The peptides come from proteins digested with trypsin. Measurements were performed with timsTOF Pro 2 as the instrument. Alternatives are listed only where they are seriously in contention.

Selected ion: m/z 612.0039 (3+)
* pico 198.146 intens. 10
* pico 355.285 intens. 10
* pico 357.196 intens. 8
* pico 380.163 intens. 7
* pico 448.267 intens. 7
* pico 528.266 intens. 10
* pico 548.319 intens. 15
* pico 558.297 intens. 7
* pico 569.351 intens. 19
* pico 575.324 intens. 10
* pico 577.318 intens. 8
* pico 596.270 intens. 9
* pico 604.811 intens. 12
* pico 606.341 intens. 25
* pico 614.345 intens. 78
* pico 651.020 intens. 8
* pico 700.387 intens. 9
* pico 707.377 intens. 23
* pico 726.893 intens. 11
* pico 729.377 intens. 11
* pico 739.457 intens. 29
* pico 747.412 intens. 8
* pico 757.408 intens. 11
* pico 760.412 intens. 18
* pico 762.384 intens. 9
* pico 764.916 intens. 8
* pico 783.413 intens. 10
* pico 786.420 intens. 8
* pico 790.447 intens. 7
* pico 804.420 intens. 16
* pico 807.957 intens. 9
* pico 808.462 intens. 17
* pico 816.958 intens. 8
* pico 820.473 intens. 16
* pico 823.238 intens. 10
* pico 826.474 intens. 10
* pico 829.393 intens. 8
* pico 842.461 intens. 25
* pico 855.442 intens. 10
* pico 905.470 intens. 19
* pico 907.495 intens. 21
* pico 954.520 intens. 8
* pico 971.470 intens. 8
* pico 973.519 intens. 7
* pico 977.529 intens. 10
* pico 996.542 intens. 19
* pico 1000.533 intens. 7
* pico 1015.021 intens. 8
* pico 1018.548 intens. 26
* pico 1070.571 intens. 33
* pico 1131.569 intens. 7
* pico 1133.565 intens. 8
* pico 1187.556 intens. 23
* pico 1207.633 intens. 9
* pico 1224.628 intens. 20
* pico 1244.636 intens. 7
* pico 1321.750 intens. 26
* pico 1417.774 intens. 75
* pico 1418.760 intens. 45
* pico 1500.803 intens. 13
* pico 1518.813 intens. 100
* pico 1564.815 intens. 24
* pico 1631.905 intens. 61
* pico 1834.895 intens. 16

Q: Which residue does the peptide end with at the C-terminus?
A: The residue is arginine (R).

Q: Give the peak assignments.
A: 355.285 = a3+; 569.351 = b5+; 606.341 = y5+; 707.377 = y6+; 739.457 = b7+; 808.462 = b8-H2O+; 820.473 = y7+; 826.474 = b8+; 907.495 = y8+; 996.542 = b10-H2O+; 1564.815 = y15+

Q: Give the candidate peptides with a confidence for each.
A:
1. RLIADLGSTSITNLGFR - almost certain, 99%

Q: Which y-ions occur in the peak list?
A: y5, y6, y7, y8 and y15.

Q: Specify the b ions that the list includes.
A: b5, b7 and b8.